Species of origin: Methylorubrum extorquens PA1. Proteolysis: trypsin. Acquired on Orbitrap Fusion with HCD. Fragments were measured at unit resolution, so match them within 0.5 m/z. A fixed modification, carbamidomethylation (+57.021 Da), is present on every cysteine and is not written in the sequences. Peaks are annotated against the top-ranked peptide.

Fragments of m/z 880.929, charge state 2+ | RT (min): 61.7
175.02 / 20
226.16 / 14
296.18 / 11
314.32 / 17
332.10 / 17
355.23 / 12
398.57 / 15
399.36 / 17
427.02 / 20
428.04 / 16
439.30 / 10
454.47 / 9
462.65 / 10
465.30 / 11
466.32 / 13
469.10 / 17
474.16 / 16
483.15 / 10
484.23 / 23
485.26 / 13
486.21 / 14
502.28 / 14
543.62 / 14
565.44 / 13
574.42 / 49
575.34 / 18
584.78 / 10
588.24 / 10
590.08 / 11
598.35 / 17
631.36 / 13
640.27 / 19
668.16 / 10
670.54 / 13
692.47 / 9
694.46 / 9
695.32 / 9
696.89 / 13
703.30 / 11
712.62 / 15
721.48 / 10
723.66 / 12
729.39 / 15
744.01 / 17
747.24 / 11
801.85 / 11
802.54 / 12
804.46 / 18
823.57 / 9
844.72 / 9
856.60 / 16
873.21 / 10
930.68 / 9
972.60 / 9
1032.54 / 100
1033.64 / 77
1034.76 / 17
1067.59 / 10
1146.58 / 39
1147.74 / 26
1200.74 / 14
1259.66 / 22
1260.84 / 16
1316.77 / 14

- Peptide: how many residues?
  The peptide has 16 residues.

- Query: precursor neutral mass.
  The calculation (m/z − 1.00728) × 2 returns 1759.843 Da.

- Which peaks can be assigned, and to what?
  175.02 [y1], 332.10 [b3], 474.16 [a5], 484.23 [b5-H2O], 502.28 [b5], 574.42 [y5], 575.34 [y5 isotope], 703.30 [y6], 729.39 [b7], 804.46 [y7], 1032.54 [y9], 1033.64 [y9 isotope], 1146.58 [y10], 1147.74 [y10 isotope], 1259.66 [y11], 1260.84 [y11 isotope], 1316.77 [y12]

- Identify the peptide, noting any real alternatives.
    ESDLGLNPMTEGQTIR 99%

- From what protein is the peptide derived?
  Ribosome-recycling factor (frr, A9W4H6), residues 86 to 101.